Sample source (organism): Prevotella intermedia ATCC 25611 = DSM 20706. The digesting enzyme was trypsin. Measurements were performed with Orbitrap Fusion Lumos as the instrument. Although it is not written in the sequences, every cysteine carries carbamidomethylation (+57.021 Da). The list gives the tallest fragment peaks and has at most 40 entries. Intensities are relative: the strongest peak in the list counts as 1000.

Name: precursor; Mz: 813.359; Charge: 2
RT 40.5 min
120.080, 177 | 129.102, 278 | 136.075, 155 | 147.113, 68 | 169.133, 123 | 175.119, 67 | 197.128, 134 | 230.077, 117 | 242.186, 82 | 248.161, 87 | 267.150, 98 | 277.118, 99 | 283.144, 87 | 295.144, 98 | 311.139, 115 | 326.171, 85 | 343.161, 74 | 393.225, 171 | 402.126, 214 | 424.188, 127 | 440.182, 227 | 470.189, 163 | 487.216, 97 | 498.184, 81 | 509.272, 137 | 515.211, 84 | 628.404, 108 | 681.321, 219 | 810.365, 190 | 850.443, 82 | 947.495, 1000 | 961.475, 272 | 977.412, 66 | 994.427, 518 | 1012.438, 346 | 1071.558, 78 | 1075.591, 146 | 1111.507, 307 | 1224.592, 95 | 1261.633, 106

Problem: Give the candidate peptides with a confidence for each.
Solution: GDNDLVW[+15.9949]EGDNFTK
Est. probability: 0.90
Competing matches: none

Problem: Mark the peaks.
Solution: 120.080 = imm F; 129.102 = y1-H2O; 147.113 = y1; 248.161 = y2; 343.161 = int NDL; 402.126 = b4; 487.216 = a5; 498.184 = b5-NH3; 509.272 = y4; 515.211 = b5; 681.321 = y6; 810.365 = y7; 994.427 = y8-H2O; 1012.438 = y8; 1111.507 = y9; 1224.592 = y10